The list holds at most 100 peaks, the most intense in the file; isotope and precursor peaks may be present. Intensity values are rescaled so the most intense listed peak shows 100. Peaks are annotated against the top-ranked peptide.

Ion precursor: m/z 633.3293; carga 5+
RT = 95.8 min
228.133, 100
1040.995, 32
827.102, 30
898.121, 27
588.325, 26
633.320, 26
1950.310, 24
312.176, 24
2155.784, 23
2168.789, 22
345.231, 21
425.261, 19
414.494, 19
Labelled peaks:
y2 +HR	312.176
y3 +L	425.261
y4 +Y	588.325
y17^2+	1040.995
b2 +LN	228.133
Peptide matches:
1) LNMLNVGVIKAEDFSDEKIEDLTYLHR 60%
2) none of these 40%

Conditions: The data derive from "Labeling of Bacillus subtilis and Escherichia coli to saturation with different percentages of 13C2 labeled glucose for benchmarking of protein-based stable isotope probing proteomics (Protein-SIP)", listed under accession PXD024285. Species listed for the study: Escherichia coli and Bacillus subtilis subsp. subtilis 6051-HGW. The peptides come from proteins digested with trypsin. Peptides were fragmented with HCD and the spectra were recorded on Q Exactive Plus.